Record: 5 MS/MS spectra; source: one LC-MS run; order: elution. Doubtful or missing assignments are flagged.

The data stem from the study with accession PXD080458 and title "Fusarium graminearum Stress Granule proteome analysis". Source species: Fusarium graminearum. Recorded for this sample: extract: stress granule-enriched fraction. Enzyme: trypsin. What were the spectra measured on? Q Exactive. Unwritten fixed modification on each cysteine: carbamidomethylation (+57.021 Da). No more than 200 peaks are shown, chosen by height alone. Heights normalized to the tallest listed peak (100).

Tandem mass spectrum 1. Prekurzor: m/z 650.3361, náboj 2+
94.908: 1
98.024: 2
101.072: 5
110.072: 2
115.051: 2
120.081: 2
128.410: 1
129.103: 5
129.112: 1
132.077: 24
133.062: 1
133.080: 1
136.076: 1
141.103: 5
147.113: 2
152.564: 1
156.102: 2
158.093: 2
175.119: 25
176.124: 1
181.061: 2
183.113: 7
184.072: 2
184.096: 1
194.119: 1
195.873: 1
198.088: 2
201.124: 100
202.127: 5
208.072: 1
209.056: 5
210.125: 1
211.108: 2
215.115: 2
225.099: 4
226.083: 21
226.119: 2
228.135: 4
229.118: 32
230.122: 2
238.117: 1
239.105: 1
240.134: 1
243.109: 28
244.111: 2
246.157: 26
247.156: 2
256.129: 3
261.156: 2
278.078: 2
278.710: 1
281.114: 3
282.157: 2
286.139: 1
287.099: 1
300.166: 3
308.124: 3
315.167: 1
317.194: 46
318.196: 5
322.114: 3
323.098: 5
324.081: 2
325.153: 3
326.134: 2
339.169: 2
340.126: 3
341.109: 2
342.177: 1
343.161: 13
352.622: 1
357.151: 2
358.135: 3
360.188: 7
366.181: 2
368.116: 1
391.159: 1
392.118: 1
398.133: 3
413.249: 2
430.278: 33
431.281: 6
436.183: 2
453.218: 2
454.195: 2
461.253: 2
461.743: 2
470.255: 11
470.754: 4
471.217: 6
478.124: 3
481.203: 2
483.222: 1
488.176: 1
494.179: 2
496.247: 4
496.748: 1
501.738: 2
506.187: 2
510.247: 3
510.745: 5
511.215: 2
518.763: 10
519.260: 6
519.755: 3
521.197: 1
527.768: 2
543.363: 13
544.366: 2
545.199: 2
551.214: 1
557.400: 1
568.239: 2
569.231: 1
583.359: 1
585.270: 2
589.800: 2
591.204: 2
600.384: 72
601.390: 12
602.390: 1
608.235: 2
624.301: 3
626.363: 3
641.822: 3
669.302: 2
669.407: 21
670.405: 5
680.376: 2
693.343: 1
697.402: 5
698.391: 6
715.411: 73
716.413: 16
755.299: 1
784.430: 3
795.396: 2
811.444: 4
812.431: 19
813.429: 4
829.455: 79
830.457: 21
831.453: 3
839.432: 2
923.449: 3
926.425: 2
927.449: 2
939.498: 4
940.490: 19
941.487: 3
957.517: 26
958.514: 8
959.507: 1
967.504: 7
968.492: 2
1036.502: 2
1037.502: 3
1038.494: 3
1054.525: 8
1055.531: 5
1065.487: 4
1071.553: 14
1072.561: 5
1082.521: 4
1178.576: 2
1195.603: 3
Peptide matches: unidentified
Precursor neutral mass: 1298.658 Da

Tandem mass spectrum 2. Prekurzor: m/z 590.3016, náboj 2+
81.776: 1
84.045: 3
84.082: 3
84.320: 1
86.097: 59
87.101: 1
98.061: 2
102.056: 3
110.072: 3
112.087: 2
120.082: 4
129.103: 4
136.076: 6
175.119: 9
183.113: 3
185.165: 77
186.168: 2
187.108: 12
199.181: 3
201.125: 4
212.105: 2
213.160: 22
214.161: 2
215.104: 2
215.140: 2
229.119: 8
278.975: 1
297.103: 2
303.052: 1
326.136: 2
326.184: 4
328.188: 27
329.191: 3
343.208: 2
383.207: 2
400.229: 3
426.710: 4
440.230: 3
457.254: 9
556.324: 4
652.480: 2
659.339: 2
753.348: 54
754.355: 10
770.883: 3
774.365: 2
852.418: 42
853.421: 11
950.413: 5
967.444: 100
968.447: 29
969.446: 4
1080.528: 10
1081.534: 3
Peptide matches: unassigned
Precursor neutral mass: 1178.589 Da

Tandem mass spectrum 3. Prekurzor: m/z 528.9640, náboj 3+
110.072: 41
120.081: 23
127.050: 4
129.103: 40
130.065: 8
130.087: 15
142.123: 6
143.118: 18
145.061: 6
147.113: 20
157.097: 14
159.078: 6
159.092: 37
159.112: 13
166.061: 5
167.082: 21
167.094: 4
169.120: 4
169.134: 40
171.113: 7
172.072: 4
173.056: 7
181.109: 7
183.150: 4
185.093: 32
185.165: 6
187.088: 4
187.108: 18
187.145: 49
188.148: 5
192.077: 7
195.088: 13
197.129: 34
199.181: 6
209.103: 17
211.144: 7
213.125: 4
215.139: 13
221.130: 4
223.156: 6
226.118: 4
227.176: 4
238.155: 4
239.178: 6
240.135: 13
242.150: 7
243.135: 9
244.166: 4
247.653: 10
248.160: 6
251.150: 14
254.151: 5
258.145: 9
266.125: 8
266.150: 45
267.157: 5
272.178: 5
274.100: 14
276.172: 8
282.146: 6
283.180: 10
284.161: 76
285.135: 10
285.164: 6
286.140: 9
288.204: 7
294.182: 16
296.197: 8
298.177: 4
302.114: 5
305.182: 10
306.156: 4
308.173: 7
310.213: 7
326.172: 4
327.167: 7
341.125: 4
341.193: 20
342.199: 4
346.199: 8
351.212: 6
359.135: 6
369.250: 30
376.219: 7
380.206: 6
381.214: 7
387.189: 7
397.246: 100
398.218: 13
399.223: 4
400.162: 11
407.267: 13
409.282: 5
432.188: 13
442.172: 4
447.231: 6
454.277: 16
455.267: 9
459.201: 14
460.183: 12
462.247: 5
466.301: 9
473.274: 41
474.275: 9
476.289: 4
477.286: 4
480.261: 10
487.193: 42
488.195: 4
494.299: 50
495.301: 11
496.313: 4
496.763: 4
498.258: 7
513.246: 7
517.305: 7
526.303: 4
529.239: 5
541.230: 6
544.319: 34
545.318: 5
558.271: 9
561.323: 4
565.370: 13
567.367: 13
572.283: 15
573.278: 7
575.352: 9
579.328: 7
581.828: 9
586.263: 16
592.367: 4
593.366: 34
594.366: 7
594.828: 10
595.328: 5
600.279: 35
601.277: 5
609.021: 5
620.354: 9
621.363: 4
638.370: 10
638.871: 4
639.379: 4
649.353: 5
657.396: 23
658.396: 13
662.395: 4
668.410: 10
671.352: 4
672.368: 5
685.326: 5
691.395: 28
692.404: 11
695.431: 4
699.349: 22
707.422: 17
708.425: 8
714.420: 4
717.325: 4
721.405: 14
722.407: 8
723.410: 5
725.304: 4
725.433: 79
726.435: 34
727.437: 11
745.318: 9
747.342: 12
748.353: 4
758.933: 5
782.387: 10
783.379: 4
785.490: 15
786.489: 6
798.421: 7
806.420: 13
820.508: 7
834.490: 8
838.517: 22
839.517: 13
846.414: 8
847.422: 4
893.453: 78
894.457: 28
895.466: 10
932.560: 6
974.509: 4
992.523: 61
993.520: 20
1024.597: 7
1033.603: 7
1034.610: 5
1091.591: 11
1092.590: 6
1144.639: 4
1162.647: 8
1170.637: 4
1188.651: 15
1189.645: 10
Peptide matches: no peptide assigned
Precursor neutral mass: 1583.870 Da

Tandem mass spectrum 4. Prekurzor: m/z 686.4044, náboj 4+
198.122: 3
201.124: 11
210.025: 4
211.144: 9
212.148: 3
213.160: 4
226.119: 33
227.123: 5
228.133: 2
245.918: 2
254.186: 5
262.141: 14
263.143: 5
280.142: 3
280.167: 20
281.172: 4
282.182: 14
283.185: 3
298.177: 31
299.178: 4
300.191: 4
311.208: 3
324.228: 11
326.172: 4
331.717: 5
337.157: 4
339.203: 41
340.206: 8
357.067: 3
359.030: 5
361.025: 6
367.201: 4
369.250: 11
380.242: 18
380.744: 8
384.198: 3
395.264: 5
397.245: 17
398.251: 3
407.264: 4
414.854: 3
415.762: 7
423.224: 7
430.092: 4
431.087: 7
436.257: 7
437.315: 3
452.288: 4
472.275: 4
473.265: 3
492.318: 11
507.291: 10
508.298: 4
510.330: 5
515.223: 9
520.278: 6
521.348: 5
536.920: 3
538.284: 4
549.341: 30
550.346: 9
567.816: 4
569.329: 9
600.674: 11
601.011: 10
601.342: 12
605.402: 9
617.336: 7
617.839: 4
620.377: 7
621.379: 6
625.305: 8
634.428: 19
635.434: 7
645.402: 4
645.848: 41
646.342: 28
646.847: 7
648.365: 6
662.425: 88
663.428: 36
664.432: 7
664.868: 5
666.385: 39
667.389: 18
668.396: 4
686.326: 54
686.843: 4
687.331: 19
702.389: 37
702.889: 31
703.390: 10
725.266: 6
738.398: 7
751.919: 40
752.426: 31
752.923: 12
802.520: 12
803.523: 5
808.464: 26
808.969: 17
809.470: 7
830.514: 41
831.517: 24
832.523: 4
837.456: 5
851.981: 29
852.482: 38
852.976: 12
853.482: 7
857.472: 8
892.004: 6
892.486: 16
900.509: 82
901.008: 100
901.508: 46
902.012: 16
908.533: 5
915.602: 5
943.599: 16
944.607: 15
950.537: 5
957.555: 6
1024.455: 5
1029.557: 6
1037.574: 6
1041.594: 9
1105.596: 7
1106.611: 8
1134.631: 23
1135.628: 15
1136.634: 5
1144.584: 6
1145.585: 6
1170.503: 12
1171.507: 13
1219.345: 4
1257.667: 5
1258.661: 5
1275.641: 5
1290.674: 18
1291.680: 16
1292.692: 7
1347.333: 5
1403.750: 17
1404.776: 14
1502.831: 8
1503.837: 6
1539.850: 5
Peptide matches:
  PQLPILPALPSLVLGQGRPEPPPLDK | 0.90
Backbone bonds with an ion: 19 of 25; Precursor neutral mass: 2741.588 Da
Identified fragments:
198.122	a2
201.124	internal SL
211.144	internal LP
212.148	internal LP isotope
213.160	internal LV
226.119	b2
227.123	b2 isotope
228.133	y4-NH3(2+)
262.141	y2
263.143	y2 isotope
280.167	internal LPS-H2O
281.172	internal LPS-H2O isotope
282.182	internal LPA
283.185	internal LPA isotope
298.177	internal LPS
299.178	internal LPS isotope
300.191	internal SLV
311.208	a3
324.228	internal LPI
326.172	internal PLD
339.203	b3
340.206	b3 isotope
395.264	internal ILPA
397.245	internal PSLV
398.251	internal PSLV isotope
423.224	internal PPLD
436.257	b4
437.315	internal LPIL
452.288	internal QLPI
472.275	y4
492.318	internal PILPA
510.330	internal PSLVL
520.278	internal PPPLD
521.348	a5
549.341	b5
550.346	b5 isotope
569.329	y5
600.674	y17(3+)
601.011	y17(3+) isotope
601.342	y17(3+) 2nd isotope
605.402	internal PILPAL
617.336	y11(2+)
617.839	y11(2+) isotope
634.428	a6
635.434	a6 isotope
645.402	b6-NH3
645.848	y12(2+)
662.425	b6
663.428	b6 isotope
664.432	b6 2nd isotope
666.385	y6
667.389	y6 isotope
668.396	y6 2nd isotope
702.389	y13(2+)
702.889	y13(2+) isotope
703.390	y13(2+) 2nd isotope
751.919	y14(2+)
752.426	y14(2+) isotope
752.923	y14(2+) 2nd isotope
802.520	a8
803.523	a8 isotope
808.464	y15(2+)
808.969	y15(2+) isotope
809.470	y15(2+) 2nd isotope
830.514	b8
831.517	b8 isotope
832.523	b8 2nd isotope
851.981	y16(2+)
852.482	y16(2+) isotope
852.976	y16(2+) 2nd isotope
853.482	y16(2+) 3rd isotope
892.486	y8
900.509	y17(2+)
901.008	y17(2+) isotope
901.508	y17(2+) 2nd isotope
902.012	y17(2+) 3rd isotope
915.602	a9
943.599	b9
944.607	b9 isotope
1105.596	y10
1290.674	y12
1291.680	y12 isotope
1292.692	y12 2nd isotope
1502.831	y14
1503.837	y14 isotope

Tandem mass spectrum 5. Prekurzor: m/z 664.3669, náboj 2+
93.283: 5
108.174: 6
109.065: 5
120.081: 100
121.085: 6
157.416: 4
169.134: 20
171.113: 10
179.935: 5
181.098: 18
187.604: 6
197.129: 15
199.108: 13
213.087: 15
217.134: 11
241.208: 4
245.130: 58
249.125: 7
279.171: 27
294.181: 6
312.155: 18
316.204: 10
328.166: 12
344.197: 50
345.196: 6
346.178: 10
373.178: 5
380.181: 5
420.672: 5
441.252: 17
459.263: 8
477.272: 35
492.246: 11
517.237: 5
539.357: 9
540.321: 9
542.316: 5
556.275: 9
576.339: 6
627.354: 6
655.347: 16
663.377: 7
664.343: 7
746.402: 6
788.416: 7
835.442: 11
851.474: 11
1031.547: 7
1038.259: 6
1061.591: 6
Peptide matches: none found
Precursor neutral mass: 1326.719 Da